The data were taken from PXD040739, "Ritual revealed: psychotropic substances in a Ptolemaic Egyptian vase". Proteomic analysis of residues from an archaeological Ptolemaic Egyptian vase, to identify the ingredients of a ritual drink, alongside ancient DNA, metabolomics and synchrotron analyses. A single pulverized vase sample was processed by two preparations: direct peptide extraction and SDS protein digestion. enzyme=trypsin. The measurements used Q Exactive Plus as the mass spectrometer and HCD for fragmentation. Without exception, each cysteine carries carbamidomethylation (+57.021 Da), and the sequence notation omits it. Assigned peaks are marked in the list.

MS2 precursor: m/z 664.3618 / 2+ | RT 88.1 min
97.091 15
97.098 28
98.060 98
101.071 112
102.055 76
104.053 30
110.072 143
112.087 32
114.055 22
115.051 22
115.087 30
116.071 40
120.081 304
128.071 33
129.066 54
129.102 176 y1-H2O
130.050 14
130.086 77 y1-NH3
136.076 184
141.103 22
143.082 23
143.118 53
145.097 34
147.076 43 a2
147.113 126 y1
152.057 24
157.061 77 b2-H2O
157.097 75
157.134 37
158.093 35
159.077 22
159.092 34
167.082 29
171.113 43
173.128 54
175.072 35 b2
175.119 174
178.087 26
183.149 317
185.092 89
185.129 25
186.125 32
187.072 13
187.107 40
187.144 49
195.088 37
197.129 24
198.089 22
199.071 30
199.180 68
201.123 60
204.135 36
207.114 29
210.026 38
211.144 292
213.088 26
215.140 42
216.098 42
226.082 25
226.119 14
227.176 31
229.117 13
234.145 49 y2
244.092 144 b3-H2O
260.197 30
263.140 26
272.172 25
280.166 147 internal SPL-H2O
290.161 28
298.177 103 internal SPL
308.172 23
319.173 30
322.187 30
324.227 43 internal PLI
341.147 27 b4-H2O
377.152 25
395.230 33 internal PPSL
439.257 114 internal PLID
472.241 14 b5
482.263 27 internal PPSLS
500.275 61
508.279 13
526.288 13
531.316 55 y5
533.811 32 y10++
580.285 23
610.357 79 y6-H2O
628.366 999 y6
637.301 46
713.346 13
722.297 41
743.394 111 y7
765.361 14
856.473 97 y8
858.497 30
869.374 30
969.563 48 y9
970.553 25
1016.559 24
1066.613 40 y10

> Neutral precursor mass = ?
With 1.00728 as the proton mass, (m/z − 1.00728) × 2 = 1326.709 Da.

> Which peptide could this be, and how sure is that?
SSSPLIDPPSLSK (confidence 99%)